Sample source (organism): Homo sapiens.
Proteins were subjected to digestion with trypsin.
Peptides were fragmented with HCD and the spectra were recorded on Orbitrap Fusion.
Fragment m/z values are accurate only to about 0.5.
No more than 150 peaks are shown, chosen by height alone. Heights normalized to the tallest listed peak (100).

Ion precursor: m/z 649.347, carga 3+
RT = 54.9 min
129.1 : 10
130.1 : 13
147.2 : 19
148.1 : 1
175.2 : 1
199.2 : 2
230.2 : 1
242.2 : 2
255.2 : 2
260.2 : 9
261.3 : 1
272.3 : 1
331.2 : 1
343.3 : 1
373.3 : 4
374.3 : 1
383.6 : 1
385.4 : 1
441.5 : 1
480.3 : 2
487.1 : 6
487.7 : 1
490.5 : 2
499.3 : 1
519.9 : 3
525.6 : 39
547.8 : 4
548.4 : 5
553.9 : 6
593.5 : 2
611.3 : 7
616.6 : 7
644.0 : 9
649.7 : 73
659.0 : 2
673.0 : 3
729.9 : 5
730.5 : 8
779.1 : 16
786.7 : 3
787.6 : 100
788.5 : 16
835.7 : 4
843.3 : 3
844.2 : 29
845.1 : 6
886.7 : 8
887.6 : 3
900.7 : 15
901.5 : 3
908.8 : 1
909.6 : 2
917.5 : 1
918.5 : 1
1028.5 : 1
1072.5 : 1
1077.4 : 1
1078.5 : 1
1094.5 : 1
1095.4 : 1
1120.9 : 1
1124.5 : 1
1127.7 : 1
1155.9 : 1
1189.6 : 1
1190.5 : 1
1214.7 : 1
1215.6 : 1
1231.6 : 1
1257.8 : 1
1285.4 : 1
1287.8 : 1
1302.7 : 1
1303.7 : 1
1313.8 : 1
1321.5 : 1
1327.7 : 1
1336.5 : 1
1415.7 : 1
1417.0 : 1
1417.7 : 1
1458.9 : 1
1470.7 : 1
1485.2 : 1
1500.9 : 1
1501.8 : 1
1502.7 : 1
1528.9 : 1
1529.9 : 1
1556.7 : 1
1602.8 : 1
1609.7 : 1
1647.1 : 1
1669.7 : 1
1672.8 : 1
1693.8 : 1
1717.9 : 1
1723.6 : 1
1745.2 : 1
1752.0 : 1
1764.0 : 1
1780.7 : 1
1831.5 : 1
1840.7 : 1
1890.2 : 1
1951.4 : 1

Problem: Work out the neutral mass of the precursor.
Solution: Using (m/z − 1.00728) × 3, the mass is 1945.019 Da.

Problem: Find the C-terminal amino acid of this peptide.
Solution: Lysine (K).

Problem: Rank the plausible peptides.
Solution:
  DRLQYFRDHINDIIK | 99%

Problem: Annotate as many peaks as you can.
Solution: 129.1 (y1-H2O); 130.1 (y1-NH3); 147.2 (y1); 260.2 (y2); 373.3 (y3); 374.3 (y3+i); 487.1 (b11³⁺); 525.6 (b12³⁺); 547.8 (b8²⁺); 611.3 (y14³⁺); 616.6 (b9²⁺); 673.0 (b10²⁺); 729.9 (b11²⁺); 787.6 (b12²⁺); 844.2 (b13²⁺); 900.7 (b14²⁺)